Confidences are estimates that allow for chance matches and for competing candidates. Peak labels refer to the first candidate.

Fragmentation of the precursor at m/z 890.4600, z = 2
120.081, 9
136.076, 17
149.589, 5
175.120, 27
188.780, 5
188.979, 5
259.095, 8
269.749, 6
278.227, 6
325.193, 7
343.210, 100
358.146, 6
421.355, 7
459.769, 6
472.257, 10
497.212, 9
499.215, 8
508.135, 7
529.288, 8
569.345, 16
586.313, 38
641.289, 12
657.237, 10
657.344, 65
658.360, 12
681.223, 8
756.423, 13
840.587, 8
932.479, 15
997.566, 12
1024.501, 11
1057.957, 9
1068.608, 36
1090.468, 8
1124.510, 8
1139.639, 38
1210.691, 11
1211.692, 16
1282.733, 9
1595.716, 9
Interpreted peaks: 175.12 = y1, 343.21 = y3, 499.22 = b5, 529.29 = y4, 586.31 = y5, 641.29 = b7, 657.34 = y6, 756.42 = y7, 997.57 = y9, 1024.50 = b11, 1068.61 = y10, 1139.64 = y11, 1210.69 = y12, 1211.69 = y12 iso1
Putative peptide: PTDGQAAAAQLVAGWPAR [99%]
Modified residues: none
Chemical formula: C78H122N24O24
Cleavages seen: 11 of 17
Order not fixed by the main ion series: P1-Q5, Q10-L11, P16-A17

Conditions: Sample origin: Homo sapiens. The data were collected using HCD fragmentation.